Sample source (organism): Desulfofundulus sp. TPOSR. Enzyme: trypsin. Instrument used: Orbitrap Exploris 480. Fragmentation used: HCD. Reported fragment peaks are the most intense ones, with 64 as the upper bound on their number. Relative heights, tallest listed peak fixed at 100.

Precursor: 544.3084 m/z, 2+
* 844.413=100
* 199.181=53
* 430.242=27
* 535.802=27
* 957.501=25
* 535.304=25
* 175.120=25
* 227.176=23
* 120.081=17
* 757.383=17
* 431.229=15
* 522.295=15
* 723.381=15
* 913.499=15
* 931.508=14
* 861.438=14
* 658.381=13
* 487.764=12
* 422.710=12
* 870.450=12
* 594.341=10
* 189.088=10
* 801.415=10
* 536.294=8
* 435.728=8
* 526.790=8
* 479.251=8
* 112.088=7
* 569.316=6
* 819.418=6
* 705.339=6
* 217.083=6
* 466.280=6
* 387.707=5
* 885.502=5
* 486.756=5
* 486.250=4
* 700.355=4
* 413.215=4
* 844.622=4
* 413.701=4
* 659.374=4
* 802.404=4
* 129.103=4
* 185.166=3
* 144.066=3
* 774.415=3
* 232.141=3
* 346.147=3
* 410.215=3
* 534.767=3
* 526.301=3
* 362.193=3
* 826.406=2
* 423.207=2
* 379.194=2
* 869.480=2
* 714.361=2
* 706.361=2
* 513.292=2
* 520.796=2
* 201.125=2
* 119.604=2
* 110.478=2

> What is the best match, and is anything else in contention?
ILSGMRPTGR
Confidence in the match: 99%

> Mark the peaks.
m/z 112.088: Imm-R-17
m/z 175.120: y1
m/z 199.181: a2
m/z 201.125: int LS
m/z 227.176: b2
m/z 232.141: y2
m/z 379.194: y7-17(2+)
m/z 387.707: y7(2+)
m/z 413.215: y4-17
m/z 422.710: y8-17(2+)
m/z 430.242: y4
m/z 479.251: y9-17(2+)
m/z 486.250: int MRPT
m/z 487.764: y9(2+)
m/z 535.304: parent-18(2+)
m/z 535.802: parent-18(2+) M+1
m/z 569.316: y5-17
m/z 700.355: y6-17
m/z 757.383: y7-17
m/z 844.413: y8-17
m/z 861.438: y8
m/z 885.502: a9
m/z 913.499: b9
m/z 957.501: y9-17

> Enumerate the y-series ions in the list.
y1, y2, y4, y7, y8 and y9.

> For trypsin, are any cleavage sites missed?
Missed cleavages: none.

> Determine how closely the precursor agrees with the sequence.
Theoretical m/z = 544.3057, thus error = +5.0 ppm.